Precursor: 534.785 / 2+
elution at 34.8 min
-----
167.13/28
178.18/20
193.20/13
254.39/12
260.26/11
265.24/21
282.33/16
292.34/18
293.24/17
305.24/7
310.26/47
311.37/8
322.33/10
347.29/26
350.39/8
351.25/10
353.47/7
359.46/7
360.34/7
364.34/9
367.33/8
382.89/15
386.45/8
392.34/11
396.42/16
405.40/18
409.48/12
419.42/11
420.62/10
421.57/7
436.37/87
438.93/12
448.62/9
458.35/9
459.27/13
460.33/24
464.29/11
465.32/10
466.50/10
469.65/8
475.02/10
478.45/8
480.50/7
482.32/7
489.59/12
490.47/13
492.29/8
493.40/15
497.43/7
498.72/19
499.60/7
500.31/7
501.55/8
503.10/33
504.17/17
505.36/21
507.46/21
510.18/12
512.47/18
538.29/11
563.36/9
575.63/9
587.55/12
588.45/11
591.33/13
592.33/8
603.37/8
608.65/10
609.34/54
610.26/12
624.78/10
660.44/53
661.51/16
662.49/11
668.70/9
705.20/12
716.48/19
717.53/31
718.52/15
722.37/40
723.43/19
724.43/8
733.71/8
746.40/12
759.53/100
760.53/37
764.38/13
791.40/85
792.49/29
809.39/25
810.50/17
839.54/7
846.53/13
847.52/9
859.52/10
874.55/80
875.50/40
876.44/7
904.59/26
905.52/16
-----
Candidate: [Carbamidomethyl]-HDVEALSIK (prob. 65%); else H[Carbamidomethyl]DVEALSIK (prob. 10%); else something unlisted (prob. 25%)
These differ only in where the modification sits.
Measured neutral mass: 1067.555 Da
Annotated peaks (best match): 167.13 a1+ | 260.26 y2+ | 310.26 b2+ | 347.29 y3+ | 460.33 y4+ | 538.29 b4+ | 591.33 b5-H2O+ | 609.34 b5+ | 610.26 b5+ 13C | 660.44 y6+ | 661.51 y6+ 13C | 722.37 b6+ | 723.43 b6+ 13C | 759.53 y7+ | 760.53 y7+ 13C | 791.40 b7-H2O+ | 792.49 b7-H2O+ 13C | 809.39 b7+ | 810.50 b7+ 13C | 874.55 y8+ | 875.50 y8+ 13C

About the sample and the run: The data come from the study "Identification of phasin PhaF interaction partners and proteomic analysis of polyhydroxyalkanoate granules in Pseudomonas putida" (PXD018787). Origin (species): Pseudomonas putida KT2440. The sample: strain: KT2440; material: PHA granules; medium: M63 nitrogen-limited minimal medium with 15 mM sodium octanoate; time: 24 hours; extract: sucrose gradient granule isolation. Digestion enzyme: trypsin. MS instrument: LTQ Orbitrap Velos | fragmentation: CID. MS2 resolution: low (0.5 m/z tolerance).